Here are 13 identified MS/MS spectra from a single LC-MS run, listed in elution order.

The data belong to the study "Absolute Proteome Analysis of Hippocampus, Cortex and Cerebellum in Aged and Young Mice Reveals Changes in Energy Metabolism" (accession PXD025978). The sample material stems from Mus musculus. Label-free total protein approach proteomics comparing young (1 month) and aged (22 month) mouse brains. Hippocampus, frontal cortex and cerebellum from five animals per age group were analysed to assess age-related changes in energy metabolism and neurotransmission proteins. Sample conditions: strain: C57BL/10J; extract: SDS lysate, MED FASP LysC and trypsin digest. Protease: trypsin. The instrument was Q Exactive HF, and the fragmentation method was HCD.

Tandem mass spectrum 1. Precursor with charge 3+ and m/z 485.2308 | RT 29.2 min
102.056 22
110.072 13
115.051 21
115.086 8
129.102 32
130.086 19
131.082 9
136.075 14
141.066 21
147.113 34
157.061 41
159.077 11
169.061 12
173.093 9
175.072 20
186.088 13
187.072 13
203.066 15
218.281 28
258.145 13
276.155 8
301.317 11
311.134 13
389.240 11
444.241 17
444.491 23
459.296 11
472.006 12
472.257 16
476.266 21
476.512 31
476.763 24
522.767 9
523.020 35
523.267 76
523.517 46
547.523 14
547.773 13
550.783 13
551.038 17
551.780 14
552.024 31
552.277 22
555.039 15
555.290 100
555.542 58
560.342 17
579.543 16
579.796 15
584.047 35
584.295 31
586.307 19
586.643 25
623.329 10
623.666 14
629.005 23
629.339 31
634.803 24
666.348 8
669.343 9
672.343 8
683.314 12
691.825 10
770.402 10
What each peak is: y1+ +K = 147.113, y2+ +E = 276.155, y3+ +L = 389.240, y10++ = 634.803, y11++ +N = 691.825, b2+ +AN = 186.088, y1-H2O+ = 129.102, y1-NH3+ = 130.086, y2-H2O+ = 258.145, y11-NH3++ = 683.314, b2-NH3+ = 169.061, Imm-E = 102.056, Imm-Y = 136.075
Interpretation: ANYERGNMELEK
Confidence: probable

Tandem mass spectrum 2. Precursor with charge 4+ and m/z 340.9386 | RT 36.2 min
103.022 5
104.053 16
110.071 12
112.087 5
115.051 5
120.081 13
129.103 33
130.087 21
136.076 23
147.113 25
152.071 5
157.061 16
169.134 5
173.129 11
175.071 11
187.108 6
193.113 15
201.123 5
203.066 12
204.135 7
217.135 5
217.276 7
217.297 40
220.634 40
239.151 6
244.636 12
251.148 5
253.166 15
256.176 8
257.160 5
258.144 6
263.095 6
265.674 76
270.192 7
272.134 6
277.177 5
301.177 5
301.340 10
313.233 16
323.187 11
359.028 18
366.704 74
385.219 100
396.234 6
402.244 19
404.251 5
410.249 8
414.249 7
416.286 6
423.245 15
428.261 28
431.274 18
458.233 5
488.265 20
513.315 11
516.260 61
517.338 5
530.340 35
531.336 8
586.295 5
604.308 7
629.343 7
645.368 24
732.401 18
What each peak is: y1+ +K = 147.113, y3+ +RQ = 431.274, y4+ +V = 530.340, y4++ = 265.674, y5+ +D = 645.368, y5++ = 323.187, y6+ +S = 732.401, y6++ = 366.704, y7++ +L = 423.245, b2+ +LR = 270.192, b3+ +D = 385.219, b3++ = 193.113, b4+ +M = 516.260, b5+ +L = 629.343, y1-H2O+ = 129.103, y1-NH3+ = 130.087, y2-NH3+ = 258.144, y3-NH3+ = 414.249, y4-NH3+ = 513.315, y4-NH3++ = 257.160, b2-NH3+ = 253.166, a4+ = 488.265, internal-LS-CO = 173.129, internal-SD-CO = 175.071, internal-LS = 201.123, internal-SD = 203.066, internal-VR = 256.176, internal-RD = 272.134, internal-SDVR = 458.233, Imm-M = 104.053, Imm-R-NH3 = 112.087
Interpretation: LRDMLSDVRQK
Confidence: secure

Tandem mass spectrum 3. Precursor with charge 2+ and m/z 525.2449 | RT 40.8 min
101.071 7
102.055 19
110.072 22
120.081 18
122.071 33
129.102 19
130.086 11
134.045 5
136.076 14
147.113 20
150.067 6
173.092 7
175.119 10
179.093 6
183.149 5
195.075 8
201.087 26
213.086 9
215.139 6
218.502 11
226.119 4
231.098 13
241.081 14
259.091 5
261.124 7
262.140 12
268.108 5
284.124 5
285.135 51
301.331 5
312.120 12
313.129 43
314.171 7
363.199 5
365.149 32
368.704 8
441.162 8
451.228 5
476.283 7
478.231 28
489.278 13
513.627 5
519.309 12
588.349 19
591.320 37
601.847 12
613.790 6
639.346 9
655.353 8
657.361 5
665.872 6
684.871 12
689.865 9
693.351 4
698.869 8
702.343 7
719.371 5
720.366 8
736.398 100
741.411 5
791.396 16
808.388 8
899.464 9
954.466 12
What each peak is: y1+ +K = 147.113, y2+ +D = 262.140, y3+ +C = 365.149, y4+ +I = 478.231, y5+ +I = 591.320, y6+ +E = 720.366, y7+ +A = 791.396, b2+ +EE = 259.091, y1-H2O+ = 129.102, y1-NH3+ = 130.086, y6-H2O+ = 702.343, b2-H2O+ = 241.081, b3-H2O+ = 312.120, b4-H2O+ = 441.162, a1+ = 102.055, a2+ = 231.098, internal-AEI = 314.171
Interpretation: EEAEIICDK
Confidence: secure

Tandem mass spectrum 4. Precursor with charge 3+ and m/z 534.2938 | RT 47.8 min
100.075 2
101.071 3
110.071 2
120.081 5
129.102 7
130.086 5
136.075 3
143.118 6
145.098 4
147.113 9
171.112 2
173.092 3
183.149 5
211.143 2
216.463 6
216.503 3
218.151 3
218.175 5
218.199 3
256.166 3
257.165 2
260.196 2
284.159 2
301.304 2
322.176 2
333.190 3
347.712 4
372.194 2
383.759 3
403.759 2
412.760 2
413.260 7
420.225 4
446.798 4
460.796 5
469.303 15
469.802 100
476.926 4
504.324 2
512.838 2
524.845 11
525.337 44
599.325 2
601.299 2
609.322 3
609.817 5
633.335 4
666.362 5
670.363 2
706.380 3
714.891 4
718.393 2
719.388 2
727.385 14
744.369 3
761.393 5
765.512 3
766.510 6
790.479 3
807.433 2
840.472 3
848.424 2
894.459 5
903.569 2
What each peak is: y1+ +K = 147.113, y2+ +W = 333.190, y3+ +S = 420.225, y5+ +NV = 633.335, y6+ +Q = 761.393, b6+ = 599.325, b7+ +A = 670.363, b8+ +G = 727.385, b9+ +I = 840.472, y1-H2O+ = 129.102, y1-NH3+ = 130.086, y6-NH3+ = 744.369, y6-H2O++ = 372.194, Imm-Q = 101.071
Interpretation: SGVRQAAGIQNVSWK
Confidence: probable
Probably co-isolated: ATSTSDMLLK, charge 2, m/z 533.78; its peaks: b2+ = 173.092, y2+ = 260.196, y4+ = 504.324, y6+ = 706.380, y7+ = 807.433, y8+ = 894.459

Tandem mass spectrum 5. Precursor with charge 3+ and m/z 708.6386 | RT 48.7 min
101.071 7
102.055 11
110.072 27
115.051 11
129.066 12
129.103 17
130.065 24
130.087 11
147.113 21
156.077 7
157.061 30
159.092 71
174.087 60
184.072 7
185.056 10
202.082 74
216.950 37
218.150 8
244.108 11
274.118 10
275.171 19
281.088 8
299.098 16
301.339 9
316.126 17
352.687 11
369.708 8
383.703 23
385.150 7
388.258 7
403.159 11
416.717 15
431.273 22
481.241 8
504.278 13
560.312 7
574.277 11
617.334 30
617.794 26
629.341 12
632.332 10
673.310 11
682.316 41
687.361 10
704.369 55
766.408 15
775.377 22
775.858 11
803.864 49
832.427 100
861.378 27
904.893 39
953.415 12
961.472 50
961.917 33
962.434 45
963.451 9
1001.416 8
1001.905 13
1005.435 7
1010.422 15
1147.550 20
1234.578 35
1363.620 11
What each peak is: y1+ +K = 147.113, y2+ +A = 218.150, y4+ +GR = 431.273, y5+ +E = 560.312, y6+ +G = 617.334, y7+ +S = 704.369, y7++ = 352.687, y9+ +GA = 832.427, y9++ = 416.717, y10+ +E = 961.472, y10++ = 481.241, y11+ +W = 1147.550, y11++ = 574.277, y12+ +S = 1234.578, y12++ = 617.794, y13+ +E = 1363.620, y13++ = 682.316, y15++ +GW = 803.864, y16++ +D = 861.378, y17++ +S = 904.893, y18++ +N = 961.917, y19++ +S = 1005.435, b2+ +NS = 202.082, b3+ +N = 316.126, b4+ +S = 403.159, y1-H2O+ = 129.103, y1-NH3+ = 130.087, y13-H2O++ = 673.310, b2-H2O+ = 184.072, b2-NH3+ = 185.056, b3-NH3+ = 299.098, b4-H2O+ = 385.150, a2+ = 174.087, internal-GA-CO = 101.071, internal-GA = 129.066, internal-GW = 244.108, internal-SW = 274.118, Imm-E = 102.055, Imm-W = 159.092
Interpretation: NSNSDGWESWEGASGEGRAK
Confidence: secure

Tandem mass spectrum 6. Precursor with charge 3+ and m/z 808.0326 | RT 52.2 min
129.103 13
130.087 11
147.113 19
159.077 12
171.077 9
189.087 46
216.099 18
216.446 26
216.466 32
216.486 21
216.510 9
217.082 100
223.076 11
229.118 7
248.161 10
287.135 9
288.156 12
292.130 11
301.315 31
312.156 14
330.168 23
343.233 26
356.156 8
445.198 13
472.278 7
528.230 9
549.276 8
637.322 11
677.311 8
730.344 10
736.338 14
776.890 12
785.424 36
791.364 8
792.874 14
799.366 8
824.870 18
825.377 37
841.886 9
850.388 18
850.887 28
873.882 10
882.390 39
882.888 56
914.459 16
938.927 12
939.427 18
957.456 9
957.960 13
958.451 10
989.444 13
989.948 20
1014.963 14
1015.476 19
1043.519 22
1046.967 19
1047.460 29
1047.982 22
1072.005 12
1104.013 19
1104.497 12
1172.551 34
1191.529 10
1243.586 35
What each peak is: y1+ +K = 147.113, y2+ +T = 248.161, y5+ +IEM(ox) = 637.322, y13++ = 824.870, y14++ +D = 882.390, y15++ +I = 938.927, y17++ +DT = 1046.967, b2+ +SE = 217.082, b3+ +L = 330.168, b4+ +D = 445.198, b9+ = 989.444, y1-H2O+ = 129.103, y1-NH3+ = 130.087, y13-CH4SO++ = 792.874, y14-CH4SO++ = 850.388, y14-NH3++ = 873.882, y17-CH4SO++ = 1014.963, b3-H2O+ = 312.156, b5-H2O+ = 528.230, a2+ = 189.087, y14-CH4SO++ isotope = 850.887, y14++ isotope = 882.888, y15++ isotope = 939.427, y17++ isotope = 1047.460
Interpretation: SELDTIDSQHRMQEDIEM(ox)TK
Confidence: probable
Competing matches: SELDTIDSQHRM(ox)QEDIEMTK, outside chance

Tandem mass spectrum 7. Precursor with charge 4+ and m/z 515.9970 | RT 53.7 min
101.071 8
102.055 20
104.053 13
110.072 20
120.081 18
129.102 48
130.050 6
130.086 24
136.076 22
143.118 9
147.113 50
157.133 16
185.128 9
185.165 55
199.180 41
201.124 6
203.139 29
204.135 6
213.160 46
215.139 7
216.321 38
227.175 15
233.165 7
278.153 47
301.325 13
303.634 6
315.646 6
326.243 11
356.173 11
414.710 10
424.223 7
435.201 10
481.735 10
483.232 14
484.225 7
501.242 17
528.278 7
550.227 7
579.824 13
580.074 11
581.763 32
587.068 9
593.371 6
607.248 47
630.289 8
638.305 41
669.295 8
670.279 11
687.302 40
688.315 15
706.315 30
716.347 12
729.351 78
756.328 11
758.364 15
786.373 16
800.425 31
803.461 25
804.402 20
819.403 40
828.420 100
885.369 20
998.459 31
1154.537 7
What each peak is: y1+ +K = 147.113, y2+ +M = 278.153, y9++ = 581.763, y10++ +I = 638.305, y12++ +GV = 716.347, b4+ = 501.242, b5+ +E = 630.289, b5++ = 315.646, b6+ +G = 687.302, b7+ +V = 786.373, y1-H2O+ = 129.102, y1-NH3+ = 130.086, b4-H2O+ = 483.232, b6-H2O+ = 669.295, b6-NH3+ = 670.279, a1+ = 102.055, Imm-M = 104.053, Imm-F = 120.081, Imm-Y = 136.076
Interpretation: ERTNEGVIEFRSYSDMK
Confidence: probable

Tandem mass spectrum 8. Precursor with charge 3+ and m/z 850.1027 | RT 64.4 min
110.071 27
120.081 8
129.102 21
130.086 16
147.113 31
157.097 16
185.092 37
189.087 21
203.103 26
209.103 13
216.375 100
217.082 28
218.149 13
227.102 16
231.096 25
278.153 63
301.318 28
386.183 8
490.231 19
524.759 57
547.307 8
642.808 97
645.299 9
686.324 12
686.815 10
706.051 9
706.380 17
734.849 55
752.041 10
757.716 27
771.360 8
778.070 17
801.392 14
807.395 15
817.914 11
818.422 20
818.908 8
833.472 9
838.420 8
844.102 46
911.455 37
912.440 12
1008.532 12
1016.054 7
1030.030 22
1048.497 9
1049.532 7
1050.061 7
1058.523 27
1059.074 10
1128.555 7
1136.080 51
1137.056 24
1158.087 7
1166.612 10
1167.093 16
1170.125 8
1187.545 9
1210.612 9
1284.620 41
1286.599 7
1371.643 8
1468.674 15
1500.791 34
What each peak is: y1+ +K = 147.113, y2+ +M = 278.153, y4+ +PD = 490.231, y8+ = 911.455, y9++ +H = 524.759, y21++ = 1166.612, b2+ +SE = 217.082, b14+ = 1500.791, b19++ = 1030.030, b21++ +PD = 1136.080, y1-H2O+ = 129.102, y1-NH3+ = 130.086, y19-NH3++ = 1050.061, a2+ = 189.087, precursor-H2O+++ = 844.102, Imm-H = 110.071
Interpretation: SETDTSLIRGLVLDHGARHPDMK
Confidence: probable

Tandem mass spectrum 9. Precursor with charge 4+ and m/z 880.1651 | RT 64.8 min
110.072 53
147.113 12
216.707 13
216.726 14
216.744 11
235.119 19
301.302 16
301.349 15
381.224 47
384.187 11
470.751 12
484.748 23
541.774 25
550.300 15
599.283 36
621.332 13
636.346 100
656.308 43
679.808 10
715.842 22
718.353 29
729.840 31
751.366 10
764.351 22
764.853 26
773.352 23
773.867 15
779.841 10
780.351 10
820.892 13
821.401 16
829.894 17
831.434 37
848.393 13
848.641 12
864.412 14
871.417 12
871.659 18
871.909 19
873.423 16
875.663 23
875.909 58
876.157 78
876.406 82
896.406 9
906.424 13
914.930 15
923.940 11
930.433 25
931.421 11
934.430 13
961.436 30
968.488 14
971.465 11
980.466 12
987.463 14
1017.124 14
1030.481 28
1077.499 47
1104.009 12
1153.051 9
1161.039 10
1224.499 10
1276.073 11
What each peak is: y1+ +K = 147.113, y3+ +PH = 381.224, y6+ +PSA = 636.346, y7+ +D = 751.366, y10+ +PND = 1077.499, y13++ +GSH = 679.808, y15++ +AE = 779.841, y18++ +STI = 930.433, y20++ +SL = 1030.481, y21++ +F = 1104.009, y22++ +N = 1161.039, y25+++ +HND = 896.406, b6+ = 718.353, b7+ +L = 831.434, b8+ +H = 968.488, b8++ = 484.748, b9++ +N = 541.774, b10++ +D = 599.283, b11++ +N = 656.308, b12++ +F = 729.840, b13++ +S = 773.352, b14++ +L = 829.894, b15++ +S = 873.423, b16++ +T = 923.940, b17++ +I = 980.466, b26+++ = 961.436, y8-H2O+ = 848.393, b13-H2O++ = 764.351, b13-NH3++ = 764.853, b14-H2O++ = 820.892, b14-NH3++ = 821.401, b15-H2O++ = 864.412, b16-H2O++ = 914.930, b17-H2O++ = 971.465, precursor-H2O++++ = 875.663, precursor-NH3++++ = 875.909, internal-HP = 235.119, Imm-H = 110.072, precursor-NH3++++ isotope = 876.157, precursor-NH3++++ 2nd isotope = 876.406
Interpretation: FRTPSELHNDNFSLSTIAEGSHPNDDPSAPHK
Confidence: secure

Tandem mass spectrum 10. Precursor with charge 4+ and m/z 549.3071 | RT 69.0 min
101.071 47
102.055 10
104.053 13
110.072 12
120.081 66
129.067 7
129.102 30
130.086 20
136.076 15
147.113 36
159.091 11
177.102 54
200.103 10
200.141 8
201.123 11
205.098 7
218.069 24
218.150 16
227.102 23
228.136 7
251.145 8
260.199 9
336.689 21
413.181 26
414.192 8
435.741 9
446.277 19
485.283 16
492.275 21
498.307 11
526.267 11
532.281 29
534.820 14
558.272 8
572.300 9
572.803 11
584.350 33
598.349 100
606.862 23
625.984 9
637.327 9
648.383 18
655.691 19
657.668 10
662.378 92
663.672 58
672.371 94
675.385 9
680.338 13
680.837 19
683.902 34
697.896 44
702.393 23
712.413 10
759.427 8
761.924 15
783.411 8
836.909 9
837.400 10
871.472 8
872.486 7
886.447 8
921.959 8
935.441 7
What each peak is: y1+ +K = 147.113, y2+ +L = 260.199, y3+ +W = 446.277, y5+ +PE = 672.371, y5++ = 336.689, y7+ +AQ = 871.472, b9++ = 492.275, b11++ +IV = 598.349, b12++ +Q = 662.378, b13++ +A = 697.896, b14++ +Q = 761.924, y1-H2O+ = 129.102, y1-NH3+ = 130.086, y6-NH3+ = 783.411, b4-NH3+ = 413.181, internal-PEWL = 526.267, Imm-Q = 101.071, Imm-E = 102.055, Imm-W = 159.091
Interpretation: GRDTVQGRIIVQAQPEWLK
Confidence: probable

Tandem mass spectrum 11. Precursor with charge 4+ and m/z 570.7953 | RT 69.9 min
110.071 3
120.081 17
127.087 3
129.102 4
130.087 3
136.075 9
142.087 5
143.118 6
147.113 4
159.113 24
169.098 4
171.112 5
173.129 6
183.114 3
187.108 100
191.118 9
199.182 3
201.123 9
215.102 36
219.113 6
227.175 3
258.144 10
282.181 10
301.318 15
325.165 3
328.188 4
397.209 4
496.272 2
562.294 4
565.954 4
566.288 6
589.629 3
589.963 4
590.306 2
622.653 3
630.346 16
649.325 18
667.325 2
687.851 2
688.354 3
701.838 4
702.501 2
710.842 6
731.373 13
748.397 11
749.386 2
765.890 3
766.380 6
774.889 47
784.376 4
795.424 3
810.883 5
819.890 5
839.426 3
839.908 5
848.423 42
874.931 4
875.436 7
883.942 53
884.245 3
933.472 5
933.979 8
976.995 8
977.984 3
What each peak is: y1+ +K = 147.113, y4+++ +SRD = 169.098, y5+ +G = 562.294, y6+ +S = 649.325, y6++ = 325.165, y7+ +V = 748.397, y11++ = 630.346, y12++ +D = 687.851, y13++ +S = 731.373, y14++ +S = 774.889, y15++ +F = 848.423, y15+++ = 565.954, y16++ +A = 883.942, y16+++ = 589.629, y17++ +V = 933.472, y17+++ = 622.653, y18++ +S = 976.995, b2+ +DV = 215.102, b3+ +L = 328.188, y1-H2O+ = 129.102, y1-NH3+ = 130.087, y14-H2O++ = 765.890, y14-NH3++ = 766.380, y15-H2O++ = 839.426, y15-NH3++ = 839.908, y16-H2O++ = 874.931, y16-NH3++ = 875.436, b4-H2O+ = 397.209, b5-H2O+ = 496.272, b13-NH3++ = 701.838, a2+ = 187.108, precursor-H2O++++ = 566.288, internal-VA-CO = 143.118, internal-VA = 171.112, internal-LS-CO = 173.129, internal-LS-H2O = 183.114, internal-AF-CO = 191.118, internal-LS = 201.123, internal-AF = 219.113, internal-SVA = 258.144, Imm-F = 120.081, y16+++ isotope = 589.963, y12++ isotope = 688.354, y17++ isotope = 933.979
Interpretation: DVLSVAFSSDNRQIVSGSRDK
Confidence: secure

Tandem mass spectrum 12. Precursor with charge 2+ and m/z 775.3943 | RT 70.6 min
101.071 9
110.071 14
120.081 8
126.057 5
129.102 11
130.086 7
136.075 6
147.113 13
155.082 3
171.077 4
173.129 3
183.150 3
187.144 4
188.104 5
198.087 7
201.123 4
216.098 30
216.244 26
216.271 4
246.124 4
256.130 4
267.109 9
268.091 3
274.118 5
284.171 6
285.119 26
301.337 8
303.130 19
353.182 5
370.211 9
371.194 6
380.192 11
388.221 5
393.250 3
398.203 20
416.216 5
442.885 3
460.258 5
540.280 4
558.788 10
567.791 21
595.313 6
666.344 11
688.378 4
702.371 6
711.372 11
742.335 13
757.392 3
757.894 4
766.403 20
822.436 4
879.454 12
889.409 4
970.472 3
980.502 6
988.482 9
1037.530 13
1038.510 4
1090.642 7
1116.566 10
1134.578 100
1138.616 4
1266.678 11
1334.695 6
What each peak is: y1+ +K = 147.113, y3+ +FV = 393.250, y5+ +SD = 595.313, y6+ +A = 666.344, y8+ +GV = 822.436, y9+ +G = 879.454, y10+ +T = 980.502, y11+ +G = 1037.530, y12+ +P = 1134.578, y12++ = 567.791, y14+ +SL = 1334.695, y15++ +S = 711.372, b2+ +QS = 216.098, b3+ +S = 303.130, b4+ +L = 416.216, y1-H2O+ = 129.102, y1-NH3+ = 130.086, y12-H2O+ = 1116.566, y12-H2O++ = 558.788, y15-H2O++ = 702.371, b2-H2O+ = 198.087, b3-H2O+ = 285.119, b4-H2O+ = 398.203, a1+ = 101.071, a2+ = 188.104, a4+ = 388.221, internal-PG = 155.082, internal-SL-CO = 173.129, internal-SL = 201.123, internal-PGT = 256.130, Imm-F = 120.081
Interpretation: QSSLPGTGGVASDFVK
Confidence: secure

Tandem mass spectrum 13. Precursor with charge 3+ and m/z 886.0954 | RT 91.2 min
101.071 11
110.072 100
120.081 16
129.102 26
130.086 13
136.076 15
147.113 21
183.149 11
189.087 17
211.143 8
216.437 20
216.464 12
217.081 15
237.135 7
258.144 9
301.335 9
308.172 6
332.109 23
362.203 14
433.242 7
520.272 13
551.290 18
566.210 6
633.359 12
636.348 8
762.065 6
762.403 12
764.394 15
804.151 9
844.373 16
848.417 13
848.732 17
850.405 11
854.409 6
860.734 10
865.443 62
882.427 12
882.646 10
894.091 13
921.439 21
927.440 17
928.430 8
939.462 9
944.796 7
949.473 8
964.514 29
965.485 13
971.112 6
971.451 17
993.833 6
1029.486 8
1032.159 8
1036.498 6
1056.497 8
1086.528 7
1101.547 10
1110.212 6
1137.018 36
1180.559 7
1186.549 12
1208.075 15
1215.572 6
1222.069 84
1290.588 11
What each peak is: y1+ +K = 147.113, y7+ = 850.405, y8+ +V = 949.473, y9+ +H = 1086.528, y10+ +E = 1215.572, y17++ = 1036.498, b2+ +LP = 211.143, b15++ = 854.409, y1-H2O+ = 129.102, y1-NH3+ = 130.086, a2+ = 183.149, Imm-Q = 101.071, Imm-H = 110.072, Imm-F = 120.081, Imm-Y = 136.076
Interpretation: LPSTGEGTQFYLFEHVDNAQQFK
Confidence: probable